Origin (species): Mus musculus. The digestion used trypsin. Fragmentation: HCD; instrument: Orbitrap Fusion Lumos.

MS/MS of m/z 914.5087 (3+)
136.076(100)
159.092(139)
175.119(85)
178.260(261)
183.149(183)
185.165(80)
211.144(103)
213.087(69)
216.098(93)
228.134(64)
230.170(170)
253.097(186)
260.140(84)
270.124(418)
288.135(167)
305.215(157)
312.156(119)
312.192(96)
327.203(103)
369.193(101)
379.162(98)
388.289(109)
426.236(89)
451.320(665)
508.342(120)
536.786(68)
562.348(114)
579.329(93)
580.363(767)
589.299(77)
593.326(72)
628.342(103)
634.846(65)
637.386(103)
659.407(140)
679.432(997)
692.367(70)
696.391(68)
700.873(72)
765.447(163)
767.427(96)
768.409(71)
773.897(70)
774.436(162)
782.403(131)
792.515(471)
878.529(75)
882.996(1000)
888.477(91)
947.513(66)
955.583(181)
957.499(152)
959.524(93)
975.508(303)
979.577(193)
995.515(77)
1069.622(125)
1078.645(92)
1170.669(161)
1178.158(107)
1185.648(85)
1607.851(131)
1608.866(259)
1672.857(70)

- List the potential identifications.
  WTVPEK(+304.21)DGGSPITNYIVEK(+304.21)
Confidence: very strong

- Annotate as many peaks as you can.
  {"136.076": "Imm-Y", "159.092": "Imm-W", "183.149": "internal PI-CO", "211.144": "internal PI", "216.098": "internal TN", "260.140": "a2", "270.124": "b2-H2O", "288.135": "b2", "305.215": "intact tag", "312.192": "internal PIT", "369.193": "b3-H2O", "379.162": "internal TNY", "426.236": "internal PITN", "451.320": "y1", "562.348": "y2-H2O", "580.363": "y2", "589.299": "internal PITNY", "659.407": "internal PEK(+304.21)", "679.432": "y3", "774.436": "internal PEK(+304.21)D", "792.515": "y4", "888.477": "internal PEK(+304.21)DGG", "955.583": "y5", "975.508": "b15^2+", "1069.622": "y6", "1170.669": "y7", "1178.158": "y16^2+"}

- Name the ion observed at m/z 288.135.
  mz=288.135; ion=b2; description=the first 2 residues (WT), charge 1+

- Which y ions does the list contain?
  y1, y2, y3, y4, y5, y6, y7 and y16.

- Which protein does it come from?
  Titin (Ttn, A2ASS6), residues 15893 to 15911.